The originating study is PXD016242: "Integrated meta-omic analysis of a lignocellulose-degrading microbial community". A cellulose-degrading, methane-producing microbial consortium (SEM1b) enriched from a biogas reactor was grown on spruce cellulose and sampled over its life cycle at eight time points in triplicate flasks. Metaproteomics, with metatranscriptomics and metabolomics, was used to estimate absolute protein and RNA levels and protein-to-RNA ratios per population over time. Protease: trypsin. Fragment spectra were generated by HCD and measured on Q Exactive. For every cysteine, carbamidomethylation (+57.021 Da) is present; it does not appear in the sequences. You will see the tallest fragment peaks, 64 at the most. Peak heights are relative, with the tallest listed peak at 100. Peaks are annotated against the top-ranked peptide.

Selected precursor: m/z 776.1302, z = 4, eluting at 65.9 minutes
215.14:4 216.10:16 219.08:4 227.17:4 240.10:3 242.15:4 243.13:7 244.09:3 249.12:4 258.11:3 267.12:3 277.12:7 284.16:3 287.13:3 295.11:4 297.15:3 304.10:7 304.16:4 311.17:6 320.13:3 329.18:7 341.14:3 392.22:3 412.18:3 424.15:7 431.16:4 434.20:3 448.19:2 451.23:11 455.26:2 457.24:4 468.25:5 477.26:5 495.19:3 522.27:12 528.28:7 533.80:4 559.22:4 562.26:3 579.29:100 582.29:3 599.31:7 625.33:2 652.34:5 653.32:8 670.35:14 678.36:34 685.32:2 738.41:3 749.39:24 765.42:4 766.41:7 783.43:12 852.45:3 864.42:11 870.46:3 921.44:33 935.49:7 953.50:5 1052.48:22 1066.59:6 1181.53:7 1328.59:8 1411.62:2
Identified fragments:
- y2, 304.16
- y3, 451.23
- y4, 522.27
- y5, 579.29
- y6, 678.36
- y7, 749.39
- y8, 864.42
- y9, 921.44
- y10, 1052.48
- y11, 1181.53
- y12, 1328.59
- b2, 216.10
- b3, 329.18
- b4, 457.24
- b5, 528.28
- b6, 599.31
- b7, 670.35
- b8, 783.43
- b9, 870.46
- y2-NH3, 287.13
- y3-NH3, 434.20
- y5-NH3, 562.26
- y13-CH4SO, 1411.62
- b3-H2O, 311.17
- b6-NH3, 582.29
- b7-H2O, 652.34
- b7-NH3, 653.32
- b8-H2O, 765.42
- b8-NH3, 766.41
- b9-H2O, 852.45
- b10-H2O, 953.50
- b11-H2O, 1066.59
- internal TL, 215.14
- internal AM[Oxidation], 219.08
- internal IL, 227.17
- internal EQ-H2O, 240.10
- internal LQ, 242.15
- internal LE, 243.13
- internal GDA, 244.09
- internal FE-CO, 249.12
- internal EQ, 258.11
- internal M[Oxidation]F-CO, 267.12
- internal FE, 277.12
- internal M[Oxidation]F, 295.11
- internal MGD, 304.10
- internal TAM[Oxidation], 320.13
- internal M[Oxidation]FE, 424.15
- internal QTAM[Oxidation], 448.19
- internal AM[Oxidation]FE, 495.19
Candidate peptides:
1) NTLQAAALSTILEQTAM[Oxidation]FEMGDAVGAFER, 0.99
PTMs: oxidation on M17; Elemental formula: C133H213N35O46S2; Calculated mass: 3100.4845 Da; Intensity explained: 90%; Protein match: Methyl-coenzyme M reductase I subunit beta (mcrB, O27236); Position in protein: 207-235; Organism: Methanothermobacter thermautotrophicus; Residues the ladder does not order: N1-T2, T10-M17, E28-R29